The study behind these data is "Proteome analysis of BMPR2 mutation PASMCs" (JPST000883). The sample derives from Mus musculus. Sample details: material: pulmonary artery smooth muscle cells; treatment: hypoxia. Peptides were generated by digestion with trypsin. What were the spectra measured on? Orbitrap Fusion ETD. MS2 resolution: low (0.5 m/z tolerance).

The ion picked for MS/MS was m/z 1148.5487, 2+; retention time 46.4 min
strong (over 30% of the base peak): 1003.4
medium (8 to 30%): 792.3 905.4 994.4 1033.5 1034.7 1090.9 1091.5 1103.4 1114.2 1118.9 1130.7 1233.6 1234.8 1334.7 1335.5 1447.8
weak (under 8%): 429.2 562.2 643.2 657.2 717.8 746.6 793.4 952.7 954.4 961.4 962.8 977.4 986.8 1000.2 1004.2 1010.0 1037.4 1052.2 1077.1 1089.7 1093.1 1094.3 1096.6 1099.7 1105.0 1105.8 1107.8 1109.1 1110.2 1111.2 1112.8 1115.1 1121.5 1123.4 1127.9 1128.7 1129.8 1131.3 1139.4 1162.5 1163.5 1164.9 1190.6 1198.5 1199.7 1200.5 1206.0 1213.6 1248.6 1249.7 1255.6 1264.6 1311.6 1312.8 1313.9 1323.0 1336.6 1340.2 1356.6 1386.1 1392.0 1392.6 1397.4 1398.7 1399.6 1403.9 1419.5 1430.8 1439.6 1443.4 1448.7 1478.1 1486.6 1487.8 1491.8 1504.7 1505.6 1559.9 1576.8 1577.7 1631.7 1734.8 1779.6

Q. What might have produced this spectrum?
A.
#1 YKPESDELTAEKITEFCHR (confidence 99%)

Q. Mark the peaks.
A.
1003.4 → y17++
1334.7 → y11+
1233.6 → y10+
905.4 → y7+
792.3 → y6+
1447.8 → y12+
1234.8 → y10+ isotope
1033.5 → y8+
1448.7 → y12+ isotope
1576.8 → y13+
793.4 → y6+ isotope
562.2 → y4+
1734.8 → b15+
1162.5 → y9+
1430.8 → y12-NH3+
1163.5 → y9+ isotope
1504.7 → b13+
1487.8 → b13-NH3+

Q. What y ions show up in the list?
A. y4, y6, y7, y8, y9, y10, y11, y12, y13 and y17.

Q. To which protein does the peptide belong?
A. Protein disulfide-isomerase (P4hb, P09103), residues 329 to 347.

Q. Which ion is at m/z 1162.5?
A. mz=1162.5; ion=y9+; description=the last 9 residues (EKITEFCHR), charge 1+

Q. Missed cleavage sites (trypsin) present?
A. It contains 1, located after K12.